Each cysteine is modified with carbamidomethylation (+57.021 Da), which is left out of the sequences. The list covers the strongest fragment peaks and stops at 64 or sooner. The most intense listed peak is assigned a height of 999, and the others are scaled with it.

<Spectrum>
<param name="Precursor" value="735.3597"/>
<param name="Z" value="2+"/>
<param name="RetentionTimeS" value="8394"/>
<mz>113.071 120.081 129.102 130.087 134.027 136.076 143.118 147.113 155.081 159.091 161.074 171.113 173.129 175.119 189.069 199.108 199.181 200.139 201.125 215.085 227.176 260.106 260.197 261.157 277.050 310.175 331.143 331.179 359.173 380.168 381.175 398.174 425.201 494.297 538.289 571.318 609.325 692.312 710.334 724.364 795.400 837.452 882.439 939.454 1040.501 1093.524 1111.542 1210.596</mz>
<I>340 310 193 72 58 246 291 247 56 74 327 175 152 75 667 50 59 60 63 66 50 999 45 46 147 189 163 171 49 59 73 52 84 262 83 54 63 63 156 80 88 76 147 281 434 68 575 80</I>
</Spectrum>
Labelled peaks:
120.081  F immonium
129.102  y1-H2O
130.087  y1-NH3
143.118  internal-AV-CO
147.113  y1
159.091  W immonium
161.074  a2
171.113  internal-AV
189.069  b2
260.106  b3
260.197  y2
261.157  internal-FL
331.179  a4
359.173  b4
494.297  y4
609.325  y5
795.400  y6
882.439  y7
939.454  y8
1040.501  y9
1093.524  y10-H2O
1111.542  y10
1210.596  y11
Proposed peptide: GMAVATGSWDSFLK (0.99)
Modifications: none
Molecular formula: C66H100N16O20S
Calculated mass: 1468.7021 Da
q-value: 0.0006

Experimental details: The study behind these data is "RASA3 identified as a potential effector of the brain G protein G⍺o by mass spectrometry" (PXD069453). The sample was sourced from Mus musculus. Experimental condition: material: whole brain lysate immunoprecipitate; treatment: anti-Gαo IP, GDP; dose: 100 µM nucleotide; extract: gel plug in-gel tryptic digest. Enzyme: trypsin. Instrument: Q Exactive Plus.